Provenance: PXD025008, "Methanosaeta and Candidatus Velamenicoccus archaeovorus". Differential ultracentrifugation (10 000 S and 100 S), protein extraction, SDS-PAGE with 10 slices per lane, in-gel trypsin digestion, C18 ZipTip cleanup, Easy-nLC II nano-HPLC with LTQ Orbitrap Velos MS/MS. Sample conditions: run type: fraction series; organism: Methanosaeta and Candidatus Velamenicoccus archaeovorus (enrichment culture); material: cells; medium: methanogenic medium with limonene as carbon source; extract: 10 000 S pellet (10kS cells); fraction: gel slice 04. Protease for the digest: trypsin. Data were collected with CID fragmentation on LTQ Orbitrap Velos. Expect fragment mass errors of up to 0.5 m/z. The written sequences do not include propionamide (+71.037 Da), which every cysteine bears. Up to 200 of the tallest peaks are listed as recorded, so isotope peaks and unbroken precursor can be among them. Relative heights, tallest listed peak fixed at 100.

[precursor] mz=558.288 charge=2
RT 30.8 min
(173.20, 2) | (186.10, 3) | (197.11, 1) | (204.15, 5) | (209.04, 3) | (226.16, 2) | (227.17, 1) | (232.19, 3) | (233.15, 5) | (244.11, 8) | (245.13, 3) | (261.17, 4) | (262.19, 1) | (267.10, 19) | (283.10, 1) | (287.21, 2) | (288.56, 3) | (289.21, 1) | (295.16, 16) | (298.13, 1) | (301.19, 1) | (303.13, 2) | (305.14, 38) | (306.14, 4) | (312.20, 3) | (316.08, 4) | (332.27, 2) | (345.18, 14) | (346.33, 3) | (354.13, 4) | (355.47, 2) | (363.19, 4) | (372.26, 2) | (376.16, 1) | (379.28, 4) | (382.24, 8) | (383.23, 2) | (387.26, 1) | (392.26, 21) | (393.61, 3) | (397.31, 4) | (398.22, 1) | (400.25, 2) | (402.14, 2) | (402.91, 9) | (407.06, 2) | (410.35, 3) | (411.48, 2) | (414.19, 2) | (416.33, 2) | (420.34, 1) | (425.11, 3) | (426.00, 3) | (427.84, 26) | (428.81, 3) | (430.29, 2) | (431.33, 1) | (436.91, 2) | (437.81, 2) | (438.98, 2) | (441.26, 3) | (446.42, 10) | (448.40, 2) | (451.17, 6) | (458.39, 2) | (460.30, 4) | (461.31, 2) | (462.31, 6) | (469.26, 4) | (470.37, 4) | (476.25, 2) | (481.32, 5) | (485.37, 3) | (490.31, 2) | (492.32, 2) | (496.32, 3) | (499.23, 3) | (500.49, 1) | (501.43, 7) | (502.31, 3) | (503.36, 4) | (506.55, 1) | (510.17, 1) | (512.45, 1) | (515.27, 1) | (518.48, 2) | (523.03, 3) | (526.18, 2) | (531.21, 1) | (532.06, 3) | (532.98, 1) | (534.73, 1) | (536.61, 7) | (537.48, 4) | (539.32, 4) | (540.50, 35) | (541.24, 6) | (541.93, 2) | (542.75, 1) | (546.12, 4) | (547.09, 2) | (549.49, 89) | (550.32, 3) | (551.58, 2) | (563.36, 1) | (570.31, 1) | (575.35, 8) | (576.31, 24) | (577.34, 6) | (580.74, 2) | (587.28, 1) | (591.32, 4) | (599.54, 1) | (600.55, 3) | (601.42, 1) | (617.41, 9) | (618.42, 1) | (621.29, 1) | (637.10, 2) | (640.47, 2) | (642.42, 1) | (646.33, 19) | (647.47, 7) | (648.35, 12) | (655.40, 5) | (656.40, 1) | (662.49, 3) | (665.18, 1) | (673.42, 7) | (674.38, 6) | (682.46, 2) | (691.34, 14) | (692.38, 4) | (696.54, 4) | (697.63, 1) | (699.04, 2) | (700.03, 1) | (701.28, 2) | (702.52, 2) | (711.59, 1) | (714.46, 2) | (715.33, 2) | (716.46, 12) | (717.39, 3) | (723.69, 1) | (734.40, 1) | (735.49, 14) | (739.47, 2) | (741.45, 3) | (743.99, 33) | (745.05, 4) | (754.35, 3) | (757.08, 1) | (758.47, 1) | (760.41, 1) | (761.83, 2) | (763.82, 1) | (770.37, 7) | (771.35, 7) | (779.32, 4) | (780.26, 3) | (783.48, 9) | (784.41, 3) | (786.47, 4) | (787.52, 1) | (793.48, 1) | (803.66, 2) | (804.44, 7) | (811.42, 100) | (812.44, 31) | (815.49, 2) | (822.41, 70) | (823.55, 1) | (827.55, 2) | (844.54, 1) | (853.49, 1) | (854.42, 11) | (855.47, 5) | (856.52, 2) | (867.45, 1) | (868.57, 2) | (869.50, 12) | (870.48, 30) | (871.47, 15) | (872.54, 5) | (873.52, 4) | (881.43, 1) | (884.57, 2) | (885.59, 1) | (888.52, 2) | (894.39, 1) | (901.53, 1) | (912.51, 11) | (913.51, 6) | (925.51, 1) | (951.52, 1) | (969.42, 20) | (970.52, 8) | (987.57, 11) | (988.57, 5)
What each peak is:
204.15 → y2+
305.14 → y3+
576.31 → y5+
691.34 → y6+
804.44 → y7+
402.91 → y7++
446.42 → y8++
312.20 → b3+
811.42 → b7+
912.51 → b8+
969.42 → b9+
186.10 → y2-H2O+
987.57 → y9-NH3+
295.16 → b3-NH3+
549.49 → p-H2O++
577.34 → y5+ iso1
692.38 → y6+ iso1
812.44 → b7+ iso1
913.51 → b8+ iso1
970.52 → b9+ iso1
988.57 → y9-NH3+ iso1
Call: (-17.03)-QLSIDRDTGK (0.99)
Modifications: cyclisation to pyroglutamate on the N-terminus
Elemental formula: C46H78N14O18
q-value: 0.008
Precursor neutral mass: 1114.561 Da
Order not fixed by the main ion series: Q1-L2, R6-D7